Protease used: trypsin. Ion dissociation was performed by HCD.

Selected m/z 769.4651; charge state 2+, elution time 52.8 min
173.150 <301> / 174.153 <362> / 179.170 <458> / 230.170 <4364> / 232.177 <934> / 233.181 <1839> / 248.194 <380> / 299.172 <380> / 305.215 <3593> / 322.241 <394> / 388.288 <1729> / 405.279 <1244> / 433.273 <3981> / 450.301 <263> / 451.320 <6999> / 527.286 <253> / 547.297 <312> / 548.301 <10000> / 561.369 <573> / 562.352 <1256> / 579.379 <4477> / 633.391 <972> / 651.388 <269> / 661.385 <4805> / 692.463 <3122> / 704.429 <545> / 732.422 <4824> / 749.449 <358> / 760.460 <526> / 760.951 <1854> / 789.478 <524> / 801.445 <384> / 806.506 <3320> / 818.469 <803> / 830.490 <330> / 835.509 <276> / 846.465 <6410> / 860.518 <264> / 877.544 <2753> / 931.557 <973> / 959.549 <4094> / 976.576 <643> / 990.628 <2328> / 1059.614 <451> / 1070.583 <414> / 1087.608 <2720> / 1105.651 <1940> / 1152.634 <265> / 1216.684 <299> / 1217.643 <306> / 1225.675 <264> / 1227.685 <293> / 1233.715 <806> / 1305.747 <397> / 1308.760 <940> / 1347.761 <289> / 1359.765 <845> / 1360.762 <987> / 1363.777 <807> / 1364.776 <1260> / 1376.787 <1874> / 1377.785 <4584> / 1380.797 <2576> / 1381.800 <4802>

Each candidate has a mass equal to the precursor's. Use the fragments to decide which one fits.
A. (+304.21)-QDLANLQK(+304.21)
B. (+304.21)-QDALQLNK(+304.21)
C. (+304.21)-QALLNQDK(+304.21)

A
Matched ions (b and y): 14 for A, 8 for B and 4 for C.

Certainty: 0.99
Assignments: 548.301 is b2 | 451.320 is y1 | 846.465 is b5 | 732.422 is b4 | 661.385 is b3 | 579.379 is y2 | 959.549 is b6 | 433.273 is b1 | 305.215 is intact tag | 806.506 is y4 | 692.463 is y3 | 877.544 is y5 | 1087.608 is b7 | 990.628 is y6 | 1105.651 is y7 | 760.951 is parent-NH3²⁺ | 562.352 is y2-NH3 | 405.279 is a1 | 931.557 is a6 | 633.391 is a3 | 818.469 is a5 | 561.369 is y2-H2O | 704.429 is a4 | 760.460 is parent-H2O²⁺ | 789.478 is y4-NH3 | 1059.614 is a7 | 1070.583 is b7-NH3 | 299.172 is int LAN | 860.518 is y5-NH3